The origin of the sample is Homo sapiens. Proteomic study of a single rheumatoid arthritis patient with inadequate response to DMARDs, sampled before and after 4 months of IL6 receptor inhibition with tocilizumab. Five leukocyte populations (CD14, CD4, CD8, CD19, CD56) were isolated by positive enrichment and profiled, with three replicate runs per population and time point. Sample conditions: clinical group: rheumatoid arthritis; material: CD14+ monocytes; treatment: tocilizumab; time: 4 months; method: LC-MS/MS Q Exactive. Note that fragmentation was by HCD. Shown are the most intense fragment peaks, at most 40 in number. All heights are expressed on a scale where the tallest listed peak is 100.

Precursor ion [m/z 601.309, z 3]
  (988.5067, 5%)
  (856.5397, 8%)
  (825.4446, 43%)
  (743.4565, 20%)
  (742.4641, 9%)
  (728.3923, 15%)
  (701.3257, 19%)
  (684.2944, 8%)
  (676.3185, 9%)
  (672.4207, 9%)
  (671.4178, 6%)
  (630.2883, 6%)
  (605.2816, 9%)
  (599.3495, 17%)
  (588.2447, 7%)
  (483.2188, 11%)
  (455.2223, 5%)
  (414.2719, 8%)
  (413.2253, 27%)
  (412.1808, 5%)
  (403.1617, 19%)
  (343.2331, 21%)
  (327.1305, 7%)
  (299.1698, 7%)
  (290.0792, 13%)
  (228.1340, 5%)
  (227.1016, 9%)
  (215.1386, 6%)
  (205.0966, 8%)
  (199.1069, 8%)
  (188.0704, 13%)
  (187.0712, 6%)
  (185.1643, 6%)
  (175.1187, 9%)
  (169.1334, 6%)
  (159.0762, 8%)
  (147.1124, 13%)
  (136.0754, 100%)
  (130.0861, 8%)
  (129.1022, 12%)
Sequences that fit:
#1 C(+57.02)ELINALYPEGQAPVK | secure
Calculated monoisotopic mass: 1800.9080 Da | Backbone bonds with an ion: 11 of 15 | Protein's organism: Homo sapiens | Neutral mass: 1800.905 Da
Annotation: y1-18 129.10, y1-17 130.09, immonium Y 136.08, y1 147.11, int. EG-28 159.08, int. EG 187.07, int. PE-28 199.11, int. PE 227.10, int. IN 228.13, b2 290.08, int. INA 299.17, y3 343.23, b3 403.16, int. PEGQ 412.18, y8(2+) 413.23, y4 414.27, int. PEGQA 483.22, y6 599.35, b5 630.29, b6-17 684.29, b6 701.33, y7 728.39, y8 825.44, y9 988.51